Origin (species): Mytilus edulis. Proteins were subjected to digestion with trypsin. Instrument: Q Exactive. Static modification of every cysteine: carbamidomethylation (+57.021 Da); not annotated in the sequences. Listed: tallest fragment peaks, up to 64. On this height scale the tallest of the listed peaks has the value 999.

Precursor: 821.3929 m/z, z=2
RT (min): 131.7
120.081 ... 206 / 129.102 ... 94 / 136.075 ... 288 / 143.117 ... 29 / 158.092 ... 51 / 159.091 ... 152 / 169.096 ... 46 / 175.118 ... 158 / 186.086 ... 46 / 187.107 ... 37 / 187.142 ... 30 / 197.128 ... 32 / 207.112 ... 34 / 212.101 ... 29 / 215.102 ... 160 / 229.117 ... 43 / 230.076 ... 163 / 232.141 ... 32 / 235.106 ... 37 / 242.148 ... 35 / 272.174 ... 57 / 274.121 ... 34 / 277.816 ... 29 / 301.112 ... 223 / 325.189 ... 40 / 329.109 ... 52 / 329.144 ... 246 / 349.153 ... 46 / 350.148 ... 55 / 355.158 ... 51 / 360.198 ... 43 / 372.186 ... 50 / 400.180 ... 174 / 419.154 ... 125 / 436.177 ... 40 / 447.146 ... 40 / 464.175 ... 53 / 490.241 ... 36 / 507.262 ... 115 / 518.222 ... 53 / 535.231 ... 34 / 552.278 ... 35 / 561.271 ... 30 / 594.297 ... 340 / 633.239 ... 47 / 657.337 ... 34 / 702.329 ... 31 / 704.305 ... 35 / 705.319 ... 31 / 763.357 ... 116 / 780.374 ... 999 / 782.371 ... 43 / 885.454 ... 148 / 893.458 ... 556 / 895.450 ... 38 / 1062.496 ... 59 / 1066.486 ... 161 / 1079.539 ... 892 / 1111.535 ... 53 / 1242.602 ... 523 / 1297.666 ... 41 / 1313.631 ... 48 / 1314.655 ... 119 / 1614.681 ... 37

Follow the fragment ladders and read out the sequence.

In neutral form, the 2+ precursor at m/z 821.3929 has a mass of 1640.771 Da.

y series, C-terminal end first, starting from the mass of water plus a proton (19.018):
y1 175.118: +156.100 = R
y2 232.141: +57.023 = G
y3 360.198: +128.057 = Q
y4 507.262: +147.064 = F
y5 594.297: +87.035 = S
y6 780.374: +186.077 = W
y7 893.458: +113.084 = L/I
y8 1079.539: +186.081 = W
y9 1242.602: +163.063 = Y
y10 1313.631: +71.029 = A
What is left from the last y ion to MH+: 328.15 = an open gap

b series (read from the N-terminus; start 1.007, a proton):
b2 215.102: +214.095 = a gap that may be D + V (this step gives no order)
b3 329.144: +114.042 = N
b4 400.180: +71.036 = A

What the steps support is {214.095}NAYWLWSFQGR; they leave the rest open. L = Leu or Ile.

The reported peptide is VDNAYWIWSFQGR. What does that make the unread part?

214.095 = VD (calculated 214.095)
Its calculated mass is 1640.774 Da, and the precursor gives 1640.771.

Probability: 0.99
Fragment matches:
* 120.08 = F immonium
* 136.08 = Y immonium
* 158.09 = y1-NH3
* 159.09 = W immonium
* 175.12 = y1
* 186.09 = int(NA)
* 187.11 = a2
* 207.11 = int(AY-CO)
* 215.10 = b2
* 230.08 = int(DN)
* 232.14 = y2
* 235.11 = int(AY)
* 301.11 = int(DNA)
* 329.14 = b3
* 350.15 = int(YW)
* 360.20 = y3
* 372.19 = a4
* 400.18 = b4
* 464.18 = int(DNAY)
* 490.24 = y4-NH3
* 507.26 = y4
* 535.23 = int(NAYW)
* 594.30 = y5
* 763.36 = y6-NH3
* 780.37 = y6
* 893.46 = y7
* 1079.54 = y8
* 1242.60 = y9
* 1313.63 = y10